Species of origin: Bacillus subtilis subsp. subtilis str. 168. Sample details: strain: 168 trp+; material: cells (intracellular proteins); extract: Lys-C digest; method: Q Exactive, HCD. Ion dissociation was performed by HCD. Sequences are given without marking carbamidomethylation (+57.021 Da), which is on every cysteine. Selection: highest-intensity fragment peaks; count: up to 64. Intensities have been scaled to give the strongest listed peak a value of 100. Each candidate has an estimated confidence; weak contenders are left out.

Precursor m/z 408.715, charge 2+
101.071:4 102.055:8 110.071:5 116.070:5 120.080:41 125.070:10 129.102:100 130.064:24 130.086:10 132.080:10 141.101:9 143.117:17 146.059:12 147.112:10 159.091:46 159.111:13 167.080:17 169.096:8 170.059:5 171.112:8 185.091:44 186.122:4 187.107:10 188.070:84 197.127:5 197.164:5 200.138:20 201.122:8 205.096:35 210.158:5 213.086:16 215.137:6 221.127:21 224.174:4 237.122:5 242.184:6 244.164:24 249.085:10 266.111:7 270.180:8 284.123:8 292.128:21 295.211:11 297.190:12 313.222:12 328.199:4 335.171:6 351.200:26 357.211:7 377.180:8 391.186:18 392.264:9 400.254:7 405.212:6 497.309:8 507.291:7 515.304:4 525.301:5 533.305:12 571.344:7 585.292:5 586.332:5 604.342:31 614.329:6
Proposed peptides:
#1 DPAKLSW (almost certain, 99%)
Monoisotopic mass: 815.4178 Da
Share of listed intensity explained: 33%
Protein: Glyceraldehyde-3-phosphate dehydrogenase 1 (gapA, P09124)
Residues: 79-85
Organism: Bacillus subtilis
Stretches of unproven order: none
Identified fragments:
mz,ion
205.096,y1 +W
292.128,y2 +S
405.212,y3 +L
533.305,y4 +K
604.342,y5 +A
351.200,y6++ +P
213.086,b2 +DP
284.123,b3 +A
525.301,b5 +KL
586.332,y5-H2O
266.111,b3-H2O
507.291,b5-H2O
185.091,a2
497.309,a5
297.190,int PAK
313.222,int AKL
400.254,int AKLS
159.091,imm W